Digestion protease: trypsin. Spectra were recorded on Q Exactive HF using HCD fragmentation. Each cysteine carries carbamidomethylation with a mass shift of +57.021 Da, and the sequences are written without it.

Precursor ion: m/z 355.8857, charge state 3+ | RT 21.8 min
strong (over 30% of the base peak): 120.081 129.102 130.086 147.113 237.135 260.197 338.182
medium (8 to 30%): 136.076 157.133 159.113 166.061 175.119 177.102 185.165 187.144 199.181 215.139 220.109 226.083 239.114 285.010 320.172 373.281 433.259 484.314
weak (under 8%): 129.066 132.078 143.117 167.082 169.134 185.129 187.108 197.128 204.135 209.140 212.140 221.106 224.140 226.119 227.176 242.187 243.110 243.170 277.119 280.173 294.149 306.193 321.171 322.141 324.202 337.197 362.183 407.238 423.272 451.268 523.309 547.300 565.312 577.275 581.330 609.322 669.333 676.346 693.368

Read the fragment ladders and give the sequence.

Given a precursor m/z of 355.8857 and a charge of 3+, the neutral mass equals 1064.635 Da.

y-ion ladder, read starting at the C-terminus, from H2O plus a proton (19.018):
y1 147.113: +128.095 = K
y2 260.197: +113.084 = L/I
y3 373.281: +113.084 = L/I
Last y -> MH+ (whole peptide): 692.36 = a gap, not read here

b ladder (N-terminus first), start = proton (1.007):
b2 237.135: +236.128 = possibly H + V
b3 338.182: +101.047 = T
b4 451.268: +113.086 = L/I
b5 565.312: +114.044 = N
b6 693.368: +128.056 = Q
Delta (MH+ - H2O - last b): 354.26 = a gap, not read here

What the steps support is <236.128>TLNQLLK; they leave the rest open. L is written for L/I.

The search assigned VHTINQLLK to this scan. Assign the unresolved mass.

236.128 = VH (calculated 236.127)
The whole peptide comes to 1064.634 Da, against 1064.635 measured.

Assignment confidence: 99%
Peak assignments: 147.113 = y1, 129.102 = y1-H2O, 260.197 = y2, 130.086 = y1-NH3, 237.135 = b2, 338.182 = b3, 199.181 = int(LL-CO), 320.172 = b3-H2O, 187.144 = y3^2, 239.114 = int(HT), 484.314 = y4-NH3, 373.281 = y3, 433.259 = b4-H2O, 215.139 = int(TI), 242.187 = y2-H2O, 209.140 = a2, 565.312 = b5, 451.268 = b4, 676.346 = b6-NH3, 197.128 = int(TI-H2O), 227.176 = int(LL), 243.110 = int(NQ), 423.272 = a4, 221.106 = int(HT-H2O), 547.300 = b5-H2O, 243.170 = y2-NH3, 693.368 = b6